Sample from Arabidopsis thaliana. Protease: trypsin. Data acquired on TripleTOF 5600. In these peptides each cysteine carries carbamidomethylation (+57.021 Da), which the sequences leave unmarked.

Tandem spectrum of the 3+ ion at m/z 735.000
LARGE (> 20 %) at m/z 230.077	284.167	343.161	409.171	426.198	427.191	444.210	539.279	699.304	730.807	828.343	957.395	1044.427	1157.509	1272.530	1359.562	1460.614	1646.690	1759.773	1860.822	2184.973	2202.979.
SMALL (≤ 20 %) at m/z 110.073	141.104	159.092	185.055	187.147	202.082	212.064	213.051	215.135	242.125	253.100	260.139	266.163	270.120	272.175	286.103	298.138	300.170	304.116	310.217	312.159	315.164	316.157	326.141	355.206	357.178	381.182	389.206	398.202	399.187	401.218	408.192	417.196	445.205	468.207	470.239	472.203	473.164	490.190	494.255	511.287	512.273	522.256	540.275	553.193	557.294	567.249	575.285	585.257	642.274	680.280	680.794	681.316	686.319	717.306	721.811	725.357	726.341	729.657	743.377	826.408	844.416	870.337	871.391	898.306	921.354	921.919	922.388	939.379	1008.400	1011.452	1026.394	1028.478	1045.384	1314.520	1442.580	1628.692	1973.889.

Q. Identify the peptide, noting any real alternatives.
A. DNLTLWTSDISEEGGDDAHK, near certain, 99%

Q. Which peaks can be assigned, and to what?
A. 110.073 immonium H, 159.092 immonium W, 202.082 a2, 212.064 b2-H2O, 213.051 b2-NH3, 230.077 b2, 266.163 y2-H2O, 272.175 LW-CO internal, 284.167 y2, 286.103 TSD-H2O internal, 300.170 LW internal, 304.116 TSD internal, 315.164 a3, 343.161 b3, 355.206 y3, 401.218 TLW internal, 417.196 TSDI internal, 426.198 b4-H2O, 444.210 b4, 470.239 y4, 490.190 WTSD internal, 539.279 b5-H2O, 540.275 b5-NH3, 557.294 b5, 567.249 y5-H2O, 585.257 y5, 642.274 y6, 680.280 y13(2+), 699.304 y7, 721.811 y14-H2O(2+), 725.357 b6-H2O, 726.341 b6-NH3, 730.807 y14(2+), 743.377 b6, 826.408 b7-H2O, 828.343 y8, 844.416 b7, 871.391 y16-H2O(2+), 921.919 y17-H2O(2+), 922.388 y17-NH3(2+), 939.379 y9-H2O, 957.395 y9, 1026.394 y10-H2O, 1028.478 b9-H2O, 1044.427 y10, 1157.509 y11, 1272.530 y12, 1359.562 y13, 1442.580 y14-H2O, 1460.614 y14, 1628.692 y15-H2O, 1646.690 y15, 1759.773 y16, 1860.822 y17, 1973.889 y18, 2202.979 precursor

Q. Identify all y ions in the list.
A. y2, y3, y4, y5, y6, y7, y8, y9, y10, y11, y12, y13, y14, y15, y16, y17 and y18.

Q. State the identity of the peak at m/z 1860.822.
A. The annotation at m/z 1860.822 is y17, which stands for the last 17 residues (TLWTSDISEEGGDDAHK), charge 1+.